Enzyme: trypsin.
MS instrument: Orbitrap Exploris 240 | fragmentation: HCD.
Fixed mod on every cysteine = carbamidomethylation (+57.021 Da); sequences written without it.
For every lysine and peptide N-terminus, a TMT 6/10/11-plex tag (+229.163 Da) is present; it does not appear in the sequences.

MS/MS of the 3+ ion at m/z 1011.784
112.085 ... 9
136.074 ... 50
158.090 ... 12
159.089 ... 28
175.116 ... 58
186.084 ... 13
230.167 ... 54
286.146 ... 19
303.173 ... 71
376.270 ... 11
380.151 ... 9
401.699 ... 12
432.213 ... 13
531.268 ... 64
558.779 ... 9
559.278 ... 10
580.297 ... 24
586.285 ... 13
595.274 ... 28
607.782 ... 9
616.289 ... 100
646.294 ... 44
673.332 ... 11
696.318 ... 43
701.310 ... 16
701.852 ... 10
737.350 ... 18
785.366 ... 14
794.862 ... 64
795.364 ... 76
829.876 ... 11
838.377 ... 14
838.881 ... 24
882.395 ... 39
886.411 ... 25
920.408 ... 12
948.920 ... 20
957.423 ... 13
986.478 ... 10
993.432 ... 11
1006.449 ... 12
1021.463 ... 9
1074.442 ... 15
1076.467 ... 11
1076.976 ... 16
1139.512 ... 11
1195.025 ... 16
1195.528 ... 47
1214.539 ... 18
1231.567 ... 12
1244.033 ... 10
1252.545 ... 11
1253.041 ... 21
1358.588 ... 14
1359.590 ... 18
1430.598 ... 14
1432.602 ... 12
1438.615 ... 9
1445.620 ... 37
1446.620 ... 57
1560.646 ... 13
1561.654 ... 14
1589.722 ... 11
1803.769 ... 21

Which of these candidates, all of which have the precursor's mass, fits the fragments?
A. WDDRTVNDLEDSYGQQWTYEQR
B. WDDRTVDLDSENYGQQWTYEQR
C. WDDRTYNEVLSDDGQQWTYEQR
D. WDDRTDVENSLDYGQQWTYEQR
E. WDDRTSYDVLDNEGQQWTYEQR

A, peptide WDDRTVNDLEDSYGQQWTYEQR.

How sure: 0.99
Fragment annotation: Imm-R-NH3 = 112.085, Imm-Y = 136.074, y1-NH3 = 158.090, Imm-W = 159.089, y1 = 175.116, GQ internal = 186.084, intact tag = 230.167, y2-NH3 = 286.146, y2 = 303.173, b4^2 = 401.699, y3 = 432.213, b2 = 531.268, b7^2 = 558.779, b7^2 iso1 = 559.278, y4 = 595.274, b8-NH3^2 = 607.782, b8^2 = 616.289, b3 = 646.294, y5 = 696.318, b10^2 = 737.350, b4-NH3 = 785.366, b11^2 = 794.862, b11^2 iso1 = 795.364, b12^2 = 838.377, b12^2 iso1 = 838.881, y6 = 882.395, b5-NH3 = 886.411, y7-NH3 = 993.432, b16^2 = 1076.467, b16^2 iso1 = 1076.976, y9 = 1195.528, b8-NH3 = 1214.539, b8 = 1231.567, y10 = 1358.588, y10 iso1 = 1359.590, y11 = 1445.620, y11 iso1 = 1446.620, y12 = 1560.646, y12 iso1 = 1561.654